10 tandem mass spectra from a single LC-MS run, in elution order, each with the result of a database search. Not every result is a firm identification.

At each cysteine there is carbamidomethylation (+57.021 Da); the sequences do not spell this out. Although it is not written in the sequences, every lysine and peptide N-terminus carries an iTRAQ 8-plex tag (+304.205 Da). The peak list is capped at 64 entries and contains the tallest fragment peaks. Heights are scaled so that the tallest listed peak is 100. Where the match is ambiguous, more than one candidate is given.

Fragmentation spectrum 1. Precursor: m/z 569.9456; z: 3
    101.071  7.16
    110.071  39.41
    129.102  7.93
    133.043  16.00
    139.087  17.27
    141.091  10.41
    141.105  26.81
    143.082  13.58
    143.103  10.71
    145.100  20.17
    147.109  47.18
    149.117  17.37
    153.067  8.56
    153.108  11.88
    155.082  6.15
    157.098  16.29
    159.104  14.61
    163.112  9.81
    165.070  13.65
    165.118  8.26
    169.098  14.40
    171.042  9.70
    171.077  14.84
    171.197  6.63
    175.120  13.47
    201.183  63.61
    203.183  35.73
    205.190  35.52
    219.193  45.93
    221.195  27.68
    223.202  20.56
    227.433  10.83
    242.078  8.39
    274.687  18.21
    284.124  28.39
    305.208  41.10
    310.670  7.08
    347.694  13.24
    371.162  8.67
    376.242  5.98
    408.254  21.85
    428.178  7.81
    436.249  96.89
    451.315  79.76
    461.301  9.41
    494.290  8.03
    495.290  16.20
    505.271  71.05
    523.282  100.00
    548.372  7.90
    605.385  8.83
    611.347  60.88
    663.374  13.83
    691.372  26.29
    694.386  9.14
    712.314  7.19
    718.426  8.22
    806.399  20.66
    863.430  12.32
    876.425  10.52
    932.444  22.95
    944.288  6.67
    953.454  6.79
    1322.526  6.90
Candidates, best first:
1. MSPADGSM[Oxidation]CK: 99%
Mods: oxidation on M8; Calculated monoisotopic mass: 1706.8251 Da; Measured neutral mass: 1706.815 Da
Fragment matches: 133.043 (immonium C(cam)); 284.124 (internal-PAD); 305.208 (cleaved tag); 408.254 (a1); 428.178 (internal-PADGS); 436.249 (b1); 451.315 (y1); 495.290 (a2); 505.271 (b2-18); 523.282 (b2); 611.347 (y2); 663.374 (a4); 691.372 (b4); 694.386 (y3-64); 806.399 (b5); 863.430 (b6); 932.444 (b7-18)

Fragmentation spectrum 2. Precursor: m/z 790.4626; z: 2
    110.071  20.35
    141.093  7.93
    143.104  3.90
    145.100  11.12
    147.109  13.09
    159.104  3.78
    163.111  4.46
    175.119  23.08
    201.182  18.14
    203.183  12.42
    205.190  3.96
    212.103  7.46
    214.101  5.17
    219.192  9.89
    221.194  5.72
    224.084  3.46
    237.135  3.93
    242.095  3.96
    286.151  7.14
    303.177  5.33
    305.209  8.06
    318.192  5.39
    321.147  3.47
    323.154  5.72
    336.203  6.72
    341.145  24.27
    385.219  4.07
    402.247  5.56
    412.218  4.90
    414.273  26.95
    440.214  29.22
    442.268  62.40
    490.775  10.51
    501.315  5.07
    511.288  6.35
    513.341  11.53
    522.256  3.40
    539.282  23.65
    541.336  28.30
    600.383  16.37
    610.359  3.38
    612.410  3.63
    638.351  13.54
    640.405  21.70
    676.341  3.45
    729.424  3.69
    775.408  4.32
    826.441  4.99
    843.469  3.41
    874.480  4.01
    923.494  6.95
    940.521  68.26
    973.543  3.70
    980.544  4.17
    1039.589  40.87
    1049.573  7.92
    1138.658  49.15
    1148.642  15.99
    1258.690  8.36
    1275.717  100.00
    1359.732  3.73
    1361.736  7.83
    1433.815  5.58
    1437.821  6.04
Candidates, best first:
1. HVVPNEVVVQR: 99%
Mods: only the fixed ones; Calculated monoisotopic mass: 1578.9149 Da; Measured neutral mass: 1578.911 Da
Fragment matches: 110.071 (immonium H); 175.119 (y1); 212.103 (internal-PN); 286.151 (y2-17); 303.177 (y2); 341.145 (internal-PNE); 385.219 (y3-17); 402.247 (y3); 414.273 (a1); 440.214 (internal-VPNE); 442.268 (b1); 490.775 (b6^2); 501.315 (y4); 511.288 (y9-18^2); 513.341 (a2); 539.282 (internal-PNEVV); 541.336 (b2); 600.383 (y5); 612.410 (a3); 638.351 (internal-PNEVVV); 640.405 (b3); 729.424 (y6); 826.441 (y7-17); 843.469 (y7); 923.494 (y8-17); 940.521 (y8); 980.544 (b6); 1039.589 (y9); 1138.658 (y10)

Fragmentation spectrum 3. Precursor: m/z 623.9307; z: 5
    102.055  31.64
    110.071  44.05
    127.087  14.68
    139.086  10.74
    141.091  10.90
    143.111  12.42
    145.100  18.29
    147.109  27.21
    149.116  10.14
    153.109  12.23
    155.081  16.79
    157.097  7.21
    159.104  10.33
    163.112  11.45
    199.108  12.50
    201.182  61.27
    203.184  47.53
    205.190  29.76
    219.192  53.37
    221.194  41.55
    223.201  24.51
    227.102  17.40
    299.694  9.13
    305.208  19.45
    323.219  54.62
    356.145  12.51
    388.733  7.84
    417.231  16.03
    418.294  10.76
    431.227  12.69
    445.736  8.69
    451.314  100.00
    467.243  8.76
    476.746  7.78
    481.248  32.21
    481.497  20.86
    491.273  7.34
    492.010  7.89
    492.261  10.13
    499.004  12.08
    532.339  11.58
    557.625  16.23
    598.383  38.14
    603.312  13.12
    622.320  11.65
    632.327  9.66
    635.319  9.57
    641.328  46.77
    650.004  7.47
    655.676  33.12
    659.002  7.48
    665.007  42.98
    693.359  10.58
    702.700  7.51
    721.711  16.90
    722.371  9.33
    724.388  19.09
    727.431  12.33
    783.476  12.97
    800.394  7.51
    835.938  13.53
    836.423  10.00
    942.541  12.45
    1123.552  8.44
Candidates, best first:
1. ASFNHFDKDHGGALGPEEFK: 99%
Mods: only the fixed ones; Calculated monoisotopic mass: 3114.6291 Da; Measured neutral mass: 3114.617 Da
Fragment matches: 102.055 (immonium E); 110.071 (immonium H); 299.694 (y2^2); 356.145 (internal-PEE); 431.227 (b5^2); 451.314 (y1); 557.625 (b9^3); 598.383 (y2); 603.312 (b10^3); 622.320 (b11^3); 641.328 (b12^3); 665.007 (b13^3); 702.700 (b14^3); 721.711 (b15^3); 724.388 (b4); 727.431 (y3); 835.938 (b9^2); 1123.552 (b7)

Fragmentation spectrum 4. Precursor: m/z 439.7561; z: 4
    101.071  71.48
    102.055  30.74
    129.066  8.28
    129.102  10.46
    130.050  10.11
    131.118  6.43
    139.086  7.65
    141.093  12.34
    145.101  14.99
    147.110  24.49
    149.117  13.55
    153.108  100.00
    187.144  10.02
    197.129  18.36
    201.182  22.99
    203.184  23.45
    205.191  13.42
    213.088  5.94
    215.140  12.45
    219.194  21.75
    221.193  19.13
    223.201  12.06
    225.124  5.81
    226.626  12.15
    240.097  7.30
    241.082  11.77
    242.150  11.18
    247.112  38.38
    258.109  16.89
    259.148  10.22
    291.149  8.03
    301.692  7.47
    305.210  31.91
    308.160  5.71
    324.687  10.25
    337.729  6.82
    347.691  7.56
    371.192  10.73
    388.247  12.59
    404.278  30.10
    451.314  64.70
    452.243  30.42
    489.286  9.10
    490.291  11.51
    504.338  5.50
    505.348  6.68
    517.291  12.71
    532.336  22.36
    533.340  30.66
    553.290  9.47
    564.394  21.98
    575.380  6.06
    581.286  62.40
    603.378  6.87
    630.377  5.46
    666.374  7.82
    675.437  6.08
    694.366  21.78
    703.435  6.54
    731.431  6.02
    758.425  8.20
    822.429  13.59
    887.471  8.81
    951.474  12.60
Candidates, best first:
1. M[Oxidation]ELQEIQLK: 50%
2. M[Oxidation]EIQEIQLK: 50%
Measured neutral mass: 1754.995 Da
Fragment matches (top candidate): 101.071 (immonium Q); 102.055 (immonium E); 305.210 (cleaved tag); 451.314 (y1); 452.243 (b1); 517.291 (b2-64); 553.290 (a2); 564.394 (y2); 581.286 (b2); 666.374 (a3); 694.366 (b3); 758.425 (b4-64); 822.429 (b4); 887.471 (b5-64); 951.474 (b5)

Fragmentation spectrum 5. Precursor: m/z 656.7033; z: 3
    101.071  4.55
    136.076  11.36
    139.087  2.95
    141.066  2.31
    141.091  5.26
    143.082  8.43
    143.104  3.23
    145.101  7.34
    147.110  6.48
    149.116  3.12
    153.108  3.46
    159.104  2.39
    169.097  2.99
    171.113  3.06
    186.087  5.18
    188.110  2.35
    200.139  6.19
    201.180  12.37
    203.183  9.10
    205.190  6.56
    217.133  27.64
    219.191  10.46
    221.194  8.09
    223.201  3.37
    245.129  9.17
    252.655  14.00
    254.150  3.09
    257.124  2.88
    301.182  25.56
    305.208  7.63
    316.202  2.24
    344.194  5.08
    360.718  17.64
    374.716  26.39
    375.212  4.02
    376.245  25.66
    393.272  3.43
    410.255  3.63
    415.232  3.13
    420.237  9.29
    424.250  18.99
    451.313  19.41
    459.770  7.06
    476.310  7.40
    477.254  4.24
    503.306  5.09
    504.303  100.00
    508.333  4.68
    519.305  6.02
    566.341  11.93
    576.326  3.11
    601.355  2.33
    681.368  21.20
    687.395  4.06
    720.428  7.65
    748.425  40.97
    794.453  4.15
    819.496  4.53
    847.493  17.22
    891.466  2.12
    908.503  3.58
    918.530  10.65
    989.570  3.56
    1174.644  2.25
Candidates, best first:
1. AQPFVAAANIDDK: 99%
Mods: only the fixed ones; Calculated monoisotopic mass: 1967.0937 Da; Species: Capra hircus; Measured neutral mass: 1967.088 Da
Fragment matches: 101.071 (immonium Q); 143.082 (internal-AA); 171.113 (internal-VA); 186.087 (internal-AN); 217.133 (internal-PF-28); 245.129 (internal-PF); 257.124 (internal-AAN); 344.194 (internal-PFV); 376.245 (b1); 415.232 (internal-PFVA); 451.313 (y1); 476.310 (a2); 504.303 (b2); 566.341 (y2); 601.355 (b3); 681.368 (y3); 720.428 (a4); 748.425 (b4); 794.453 (y4); 819.496 (a5); 847.493 (b5); 891.466 (y5-17); 908.503 (y5); 918.530 (b6); 989.570 (b7); 1174.644 (b9)

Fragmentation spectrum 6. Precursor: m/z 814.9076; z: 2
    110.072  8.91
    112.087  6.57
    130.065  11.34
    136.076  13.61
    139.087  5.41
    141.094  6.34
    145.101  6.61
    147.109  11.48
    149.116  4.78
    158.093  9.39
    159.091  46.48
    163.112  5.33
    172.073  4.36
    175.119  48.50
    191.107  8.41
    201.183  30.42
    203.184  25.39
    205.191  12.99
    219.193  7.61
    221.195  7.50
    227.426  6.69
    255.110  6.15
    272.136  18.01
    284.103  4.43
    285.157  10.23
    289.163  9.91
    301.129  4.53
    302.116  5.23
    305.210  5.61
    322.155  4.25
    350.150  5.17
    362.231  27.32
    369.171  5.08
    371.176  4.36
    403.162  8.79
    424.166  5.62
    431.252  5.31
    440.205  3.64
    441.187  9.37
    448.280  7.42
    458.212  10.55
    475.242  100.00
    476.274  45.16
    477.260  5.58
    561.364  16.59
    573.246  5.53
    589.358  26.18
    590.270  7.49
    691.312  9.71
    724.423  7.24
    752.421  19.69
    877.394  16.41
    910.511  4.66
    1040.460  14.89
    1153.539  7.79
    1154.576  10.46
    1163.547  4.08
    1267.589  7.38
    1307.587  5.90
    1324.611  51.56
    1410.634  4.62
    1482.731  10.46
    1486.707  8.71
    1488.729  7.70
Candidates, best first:
1. GNLYWTDWNR: 99%
Mods: only the fixed ones; Calculated monoisotopic mass: 1627.8050 Da; Measured neutral mass: 1627.801 Da
Fragment matches: 112.087 (immonium R-17); 136.076 (immonium Y); 158.093 (y1-17); 159.091 (immonium W); 175.119 (y1); 272.136 (y2-17); 289.163 (y2); 301.129 (internal-WN); 305.210 (cleaved tag); 322.155 (internal-YW-28); 350.150 (internal-YW); 362.231 (b1); 403.162 (internal-WTD); 448.280 (a2); 458.212 (y3-17); 475.242 (y3); 476.274 (b2); 561.364 (a3); 573.246 (y4-17); 589.358 (b3); 590.270 (y4); 691.312 (y5); 724.423 (a4); 752.421 (b4); 877.394 (y6); 1040.460 (y7); 1153.539 (y8); 1154.576 (b7); 1267.589 (y9)

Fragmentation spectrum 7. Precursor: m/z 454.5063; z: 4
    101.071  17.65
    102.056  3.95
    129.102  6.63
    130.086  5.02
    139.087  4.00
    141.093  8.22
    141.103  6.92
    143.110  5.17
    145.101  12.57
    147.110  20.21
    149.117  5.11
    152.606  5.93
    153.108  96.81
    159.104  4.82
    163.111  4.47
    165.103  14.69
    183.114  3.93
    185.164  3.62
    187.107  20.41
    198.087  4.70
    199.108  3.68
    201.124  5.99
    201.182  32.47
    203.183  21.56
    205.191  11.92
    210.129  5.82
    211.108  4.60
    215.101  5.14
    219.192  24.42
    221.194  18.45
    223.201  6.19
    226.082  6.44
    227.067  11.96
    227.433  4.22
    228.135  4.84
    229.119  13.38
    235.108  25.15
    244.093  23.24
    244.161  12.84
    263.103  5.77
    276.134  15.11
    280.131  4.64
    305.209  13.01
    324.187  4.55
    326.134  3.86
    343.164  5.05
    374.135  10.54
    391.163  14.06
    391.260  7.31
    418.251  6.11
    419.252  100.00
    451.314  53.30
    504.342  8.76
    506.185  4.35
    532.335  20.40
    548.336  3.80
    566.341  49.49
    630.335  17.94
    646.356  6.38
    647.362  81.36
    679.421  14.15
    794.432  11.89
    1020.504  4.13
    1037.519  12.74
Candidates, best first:
1. NLDFQDVLDK: 99%
Mods: only the fixed ones; Calculated monoisotopic mass: 1814.0035 Da; Species: Capra hircus; Measured neutral mass: 1813.996 Da
Fragment matches: 101.071 (immonium Q); 305.209 (cleaved tag); 391.260 (a1); 419.252 (b1); 451.314 (y1); 504.342 (a2); 506.185 (internal-DFQD); 532.335 (b2); 548.336 (y2-18); 566.341 (y2); 630.335 (b3-17); 647.362 (b3); 679.421 (y3); 794.432 (b4); 1037.519 (b6)

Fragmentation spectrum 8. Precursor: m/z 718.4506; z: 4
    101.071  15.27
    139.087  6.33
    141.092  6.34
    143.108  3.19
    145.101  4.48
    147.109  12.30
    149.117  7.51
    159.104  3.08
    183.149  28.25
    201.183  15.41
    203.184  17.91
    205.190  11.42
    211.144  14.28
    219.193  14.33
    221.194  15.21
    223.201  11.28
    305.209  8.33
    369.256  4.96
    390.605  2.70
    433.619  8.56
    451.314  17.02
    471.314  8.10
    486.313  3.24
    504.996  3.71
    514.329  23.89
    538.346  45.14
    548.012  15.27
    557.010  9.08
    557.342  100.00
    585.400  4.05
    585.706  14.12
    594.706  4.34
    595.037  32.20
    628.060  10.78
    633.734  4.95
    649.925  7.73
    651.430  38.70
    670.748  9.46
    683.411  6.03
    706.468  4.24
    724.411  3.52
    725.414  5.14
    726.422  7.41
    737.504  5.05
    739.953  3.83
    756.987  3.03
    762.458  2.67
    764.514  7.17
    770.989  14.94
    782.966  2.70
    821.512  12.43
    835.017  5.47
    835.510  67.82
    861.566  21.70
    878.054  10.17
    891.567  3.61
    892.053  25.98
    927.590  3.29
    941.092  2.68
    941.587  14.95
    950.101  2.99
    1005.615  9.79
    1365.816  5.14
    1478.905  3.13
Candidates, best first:
1. KKELEEIVQPIISK: 99%
Mods: only the fixed ones; Calculated monoisotopic mass: 2869.7927 Da; Species: Capra hircus; Measured neutral mass: 2869.773 Da
Fragment matches: 101.071 (immonium Q); 183.149 (internal-PI-28); 211.144 (internal-PI); 305.209 (cleaved tag); 369.256 (b1^2); 390.605 (b2^3); 433.619 (b3^3); 451.314 (y1); 471.314 (b4^3); 486.313 (y6-18^2); 514.329 (b5^3); 538.346 (y2); 557.342 (b6^3); 585.400 (b2^2); 595.037 (b7^3); 628.060 (b8^3); 649.925 (b3^2); 651.430 (y3); 670.748 (b9^3); 706.468 (b4^2); 737.504 (b1); 764.514 (y4); 770.989 (b5^2); 835.510 (b6^2); 861.566 (y5); 892.053 (b7^2); 941.587 (b8^2); 1005.615 (b9^2)

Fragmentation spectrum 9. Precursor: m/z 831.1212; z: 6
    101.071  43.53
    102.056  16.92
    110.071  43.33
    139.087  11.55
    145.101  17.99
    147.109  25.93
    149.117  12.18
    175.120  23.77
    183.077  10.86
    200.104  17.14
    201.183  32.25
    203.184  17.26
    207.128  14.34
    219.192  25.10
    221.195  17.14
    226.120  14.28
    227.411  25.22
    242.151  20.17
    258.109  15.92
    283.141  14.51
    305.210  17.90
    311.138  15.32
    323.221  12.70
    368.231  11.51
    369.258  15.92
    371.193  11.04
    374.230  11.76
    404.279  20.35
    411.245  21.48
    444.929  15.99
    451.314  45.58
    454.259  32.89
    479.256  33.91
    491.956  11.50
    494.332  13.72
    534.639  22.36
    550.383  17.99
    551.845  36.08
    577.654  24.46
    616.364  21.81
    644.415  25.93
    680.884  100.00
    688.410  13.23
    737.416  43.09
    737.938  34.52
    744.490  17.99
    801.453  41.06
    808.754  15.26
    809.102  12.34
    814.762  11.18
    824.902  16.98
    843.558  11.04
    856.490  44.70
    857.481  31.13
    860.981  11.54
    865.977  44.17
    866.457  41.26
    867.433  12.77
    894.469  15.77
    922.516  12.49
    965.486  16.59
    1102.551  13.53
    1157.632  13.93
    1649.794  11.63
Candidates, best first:
1. KLHDEEIQELQAQIQEQHVQIDMDVSKPDLTAALR: 90%
Mods: only the fixed ones; Calculated monoisotopic mass: 4980.6747 Da; Species: Capra hircus; Measured neutral mass: 4980.684 Da
Fragment matches: 101.071 (immonium Q); 102.056 (immonium E); 110.071 (immonium H); 175.120 (y1); 200.104 (internal-QA); 207.128 (y4-17^2); 242.151 (internal-IQ); 258.109 (internal-QE); 305.210 (cleaved tag); 368.231 (b4^3); 369.258 (b1^2); 371.193 (internal-EIQ); 411.245 (b5^3); 454.259 (b6^3); 491.956 (b7^3); 494.332 (b3^2); 534.639 (b8^3); 551.845 (b4^2); 577.654 (b9^3); 616.364 (b5^2); 644.415 (y6); 680.884 (b6^2); 688.410 (y10^2); 737.416 (b7^2); 737.938 (y11^2); 801.453 (b8^2); 856.490 (y8); 860.981 (y13^2); 865.977 (b9^2); 922.516 (b10^2)

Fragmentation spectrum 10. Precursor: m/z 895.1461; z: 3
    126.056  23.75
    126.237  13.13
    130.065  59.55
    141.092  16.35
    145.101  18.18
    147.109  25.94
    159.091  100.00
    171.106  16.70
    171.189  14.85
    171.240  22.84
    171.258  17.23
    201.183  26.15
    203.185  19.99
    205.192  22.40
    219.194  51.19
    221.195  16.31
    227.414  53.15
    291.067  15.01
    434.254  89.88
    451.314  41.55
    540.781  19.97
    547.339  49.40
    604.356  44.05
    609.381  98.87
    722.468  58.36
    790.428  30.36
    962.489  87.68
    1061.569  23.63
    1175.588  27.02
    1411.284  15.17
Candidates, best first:
1. EIGWGDVGGWTGQGGSILGTK: 99%
Mods: only the fixed ones; Calculated monoisotopic mass: 2682.4227 Da; Measured neutral mass: 2682.416 Da
Fragment matches: 159.091 (immonium W); 434.254 (b1); 451.314 (y1); 547.339 (b2); 604.356 (b3); 609.381 (y3); 722.468 (y4); 790.428 (b4); 962.489 (b6); 1061.569 (b7); 1175.588 (b9)

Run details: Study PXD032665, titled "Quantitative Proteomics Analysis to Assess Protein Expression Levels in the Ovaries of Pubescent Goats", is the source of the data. Origin (species): Capra hircus. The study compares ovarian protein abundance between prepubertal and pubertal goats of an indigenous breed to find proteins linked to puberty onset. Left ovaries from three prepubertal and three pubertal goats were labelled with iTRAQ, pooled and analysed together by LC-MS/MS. The proteins were cleaved with trypsin. The mass spectrometer used for acquisition was Q Exactive HF.